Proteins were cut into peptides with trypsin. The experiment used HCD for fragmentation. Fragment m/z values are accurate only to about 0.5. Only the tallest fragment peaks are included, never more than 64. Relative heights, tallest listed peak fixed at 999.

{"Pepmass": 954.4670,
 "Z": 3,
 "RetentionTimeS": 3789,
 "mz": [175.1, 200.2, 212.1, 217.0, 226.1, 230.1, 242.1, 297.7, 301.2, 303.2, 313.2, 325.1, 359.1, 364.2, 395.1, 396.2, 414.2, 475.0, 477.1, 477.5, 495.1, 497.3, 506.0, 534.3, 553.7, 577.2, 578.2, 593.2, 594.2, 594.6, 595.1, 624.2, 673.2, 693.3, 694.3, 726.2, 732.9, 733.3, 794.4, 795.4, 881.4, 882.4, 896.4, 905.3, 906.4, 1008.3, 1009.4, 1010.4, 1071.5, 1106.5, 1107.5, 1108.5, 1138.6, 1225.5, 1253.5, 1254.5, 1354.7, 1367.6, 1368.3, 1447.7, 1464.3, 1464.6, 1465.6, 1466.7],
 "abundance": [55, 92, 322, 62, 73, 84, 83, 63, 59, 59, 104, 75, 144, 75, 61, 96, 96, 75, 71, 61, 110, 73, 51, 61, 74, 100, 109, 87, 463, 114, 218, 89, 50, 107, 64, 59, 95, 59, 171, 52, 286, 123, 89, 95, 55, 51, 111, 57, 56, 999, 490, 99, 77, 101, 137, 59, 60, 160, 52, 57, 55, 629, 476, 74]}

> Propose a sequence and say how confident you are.
LTQAQTFDYSEIPNFPQSTVPGHAGR, 0.99

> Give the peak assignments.
175.1: y1
297.7: y6++
303.2: y3
325.1: b3-H2O
396.2: b4-H2O
414.2: b4
497.3: y5
553.7: y11++
577.2: y6-NH3
594.2: y6
693.3: y7
732.9: y14++
794.4: y8
795.4: y8 isotope
881.4: y9
882.4: y9 isotope
905.3: b8
906.4: b8 isotope
1009.4: y10
1010.4: y10 isotope
1106.5: y11
1107.5: y11 isotope
1253.5: y12
1254.5: y12 isotope
1367.6: y13
1447.7: y14-NH3
1464.6: y14
1465.6: y14 isotope

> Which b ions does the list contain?
b4 and b8.

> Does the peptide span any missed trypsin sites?
No, none.

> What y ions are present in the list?
y1, y3, y5, y6, y7, y8, y9, y10, y11, y12, y13 and y14.